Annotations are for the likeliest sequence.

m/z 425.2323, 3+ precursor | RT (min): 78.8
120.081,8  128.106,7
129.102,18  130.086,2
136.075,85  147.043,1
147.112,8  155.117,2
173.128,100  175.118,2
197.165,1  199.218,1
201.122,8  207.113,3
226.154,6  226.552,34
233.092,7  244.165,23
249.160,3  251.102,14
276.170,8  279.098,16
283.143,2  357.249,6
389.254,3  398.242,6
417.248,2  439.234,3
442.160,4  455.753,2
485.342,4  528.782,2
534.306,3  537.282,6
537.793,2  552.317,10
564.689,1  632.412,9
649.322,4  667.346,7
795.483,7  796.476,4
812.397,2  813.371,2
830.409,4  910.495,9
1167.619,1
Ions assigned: 147.112 = y(1) | 244.165 = y(2) | 357.249 = y(3) | 485.342 = y(4) | 632.412 = y(5) | 795.483 = y(6) | 398.242 = y(6)++ | 910.495 = y(7) | 455.753 = y(7)++ | 537.282 = y(8)++ | 201.122 = b(2) | 129.102 = y(1)-H2O | 130.086 = y(1)-NH3 | 226.154 = y(2)-H2O | 173.128 = a(2) | 251.102 = YD-CO internal | 276.170 = FK internal | 279.098 = YD internal | 389.254 = FKL internal | 439.234 = YFK internal | 442.160 = YDY internal | 552.317 = YFKL internal | 120.081 = imm. F | 136.075 = imm. Y
Candidate peptides:
- SIYDYFKLPK (confidence 99%)
PTMs: none
Formula: C63H92N12O16
Mass error: -0.3 ppm
Backbone bonds with an ion: 8 of 9
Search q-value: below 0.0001
From protein: DNA ligase (ligA, H9UB41)
Location: 554-563
Taxon: Fervidobacterium pennivorans
Observed mass: 1272.675 Da

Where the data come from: Biological source: Fervidobacterium pennivorans DSM 9078. Conditions of this sample: strain: DSM 9078; genome: CP003260. Digestion enzyme: trypsin. Tandem mass spectra were obtained on Orbitrap Exploris 480.